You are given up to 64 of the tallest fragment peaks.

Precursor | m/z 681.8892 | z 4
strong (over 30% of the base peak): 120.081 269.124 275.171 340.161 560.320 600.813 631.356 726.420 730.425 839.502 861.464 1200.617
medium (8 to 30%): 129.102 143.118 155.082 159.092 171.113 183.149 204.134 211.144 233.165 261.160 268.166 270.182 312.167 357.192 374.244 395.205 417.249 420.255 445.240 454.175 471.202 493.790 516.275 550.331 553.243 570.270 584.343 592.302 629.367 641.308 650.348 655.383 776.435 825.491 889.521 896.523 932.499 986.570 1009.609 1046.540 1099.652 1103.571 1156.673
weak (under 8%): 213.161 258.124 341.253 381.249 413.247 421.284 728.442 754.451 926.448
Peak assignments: 204.134: y2, 275.171: y3, 374.244: y4, 560.320: y5, 631.356: y6, 730.425: y7, 861.464: y8, 932.499: y9, 1046.540: y10, 1103.571: y11, 1200.617: y12, 600.813: y12 2+, 650.348: y13 2+, 171.113: b2, 268.166: b3, 381.249: b4, 754.451: b7, 825.491: b8, 896.523: b9, 1009.609: b10, 1156.673: b11, 129.102: y1-H2O, 592.302: y12-NH3 2+, 143.118: a2, 155.082: int PG, 183.149: int PL-CO, 211.144: int PL, 213.161: int LV, 233.165: int IF-CO, 258.124: int AW, 261.160: int IF, 269.124: int PGN, 270.182: int LVG, 340.161: int PGNA, 357.192: int VAW, 417.249: int FLVG, 421.284: int PLPL, 471.202: int PGNAM, 570.270: int PGNAMV, 584.343: int PLPLY, 629.367: int PLYAAI, 655.383: int PLPLYA, 120.081: imm(F), 159.092: imm(W)
Top hit: VAPLPLYAAIFLVGVPGNAMVAWVAGK
Assignment confidence: 0.99
Share of listed intensity explained: 77%
Backbone bonds with an ion: 20 of 26
Source protein: C5a anaphylatoxin chemotactic receptor 2 (C5AR2, Q9P296)
Taxon: Homo sapiens
Measured neutral mass: 2723.528 Da
Order not shown by the fragments: V1-A2, P5-Y7, L12-G14, G26-K27

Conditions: Taxon: Homo sapiens. Cleaved with trypsin. Fragmented using HCD.